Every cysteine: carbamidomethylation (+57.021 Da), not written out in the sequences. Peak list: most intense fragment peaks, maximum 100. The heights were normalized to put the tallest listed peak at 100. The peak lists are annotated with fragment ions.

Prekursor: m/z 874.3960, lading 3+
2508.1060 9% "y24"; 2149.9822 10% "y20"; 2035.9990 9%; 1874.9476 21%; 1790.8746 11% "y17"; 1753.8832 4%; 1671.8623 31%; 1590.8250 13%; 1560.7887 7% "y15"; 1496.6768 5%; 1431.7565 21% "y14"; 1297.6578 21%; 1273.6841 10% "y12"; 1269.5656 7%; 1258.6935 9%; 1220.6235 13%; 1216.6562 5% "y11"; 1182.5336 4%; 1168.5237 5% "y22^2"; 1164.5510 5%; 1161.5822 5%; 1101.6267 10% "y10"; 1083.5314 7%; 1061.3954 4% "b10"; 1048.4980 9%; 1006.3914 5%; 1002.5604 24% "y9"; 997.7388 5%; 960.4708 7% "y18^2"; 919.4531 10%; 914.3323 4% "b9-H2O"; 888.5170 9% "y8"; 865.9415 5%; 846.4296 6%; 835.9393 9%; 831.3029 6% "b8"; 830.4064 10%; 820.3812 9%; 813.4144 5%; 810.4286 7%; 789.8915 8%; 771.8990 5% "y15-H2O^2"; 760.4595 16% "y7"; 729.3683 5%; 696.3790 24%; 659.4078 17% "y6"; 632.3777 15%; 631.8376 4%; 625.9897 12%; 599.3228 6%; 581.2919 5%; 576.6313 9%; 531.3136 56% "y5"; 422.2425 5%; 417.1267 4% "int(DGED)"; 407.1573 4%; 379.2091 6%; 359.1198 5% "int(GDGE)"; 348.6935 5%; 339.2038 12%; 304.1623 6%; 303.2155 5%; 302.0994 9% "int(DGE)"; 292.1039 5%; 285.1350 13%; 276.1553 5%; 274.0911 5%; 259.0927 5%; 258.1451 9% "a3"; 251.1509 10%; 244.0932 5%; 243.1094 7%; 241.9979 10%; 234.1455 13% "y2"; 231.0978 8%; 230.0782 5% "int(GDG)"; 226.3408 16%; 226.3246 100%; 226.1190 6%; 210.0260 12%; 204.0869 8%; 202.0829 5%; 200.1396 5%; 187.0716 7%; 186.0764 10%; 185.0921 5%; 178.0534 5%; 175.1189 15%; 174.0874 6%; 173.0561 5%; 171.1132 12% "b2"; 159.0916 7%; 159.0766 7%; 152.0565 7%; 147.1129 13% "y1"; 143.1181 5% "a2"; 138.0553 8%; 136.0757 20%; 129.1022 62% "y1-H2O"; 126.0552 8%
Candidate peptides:
1. IGDGEDDETEEGTGDVNQTKPSLSK	secure, 99%
Formula: C105H169N29O49
Calculated mass: 2620.1624 Da
Precursor mass error: +1.4 ppm
Matched intensity: 35%
Species: Rattus norvegicus
Order taken from the database: G4-E5, T9-E10, G12-T13, P21-L23

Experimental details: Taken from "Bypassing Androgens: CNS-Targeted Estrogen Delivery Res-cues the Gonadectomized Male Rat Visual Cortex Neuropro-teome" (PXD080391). Taxonomy: Rattus norvegicus. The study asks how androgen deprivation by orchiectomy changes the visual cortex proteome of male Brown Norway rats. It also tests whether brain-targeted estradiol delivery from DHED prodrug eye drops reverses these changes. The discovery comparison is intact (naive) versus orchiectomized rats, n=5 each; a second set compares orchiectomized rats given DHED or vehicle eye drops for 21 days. Visual cortex homogenized in 8 M urea, reduced, alkylated, trypsin digested, C18 cleanup; nanoLC on PepMap Neo C18 with Orbitrap Exploris 480, positive mode, DDA (90 min gradient) and DIA (60 min, variable 8 m/z windows). Protein digestion was performed with trypsin. The experiment used Orbitrap Exploris 480 as its mass spectrometer.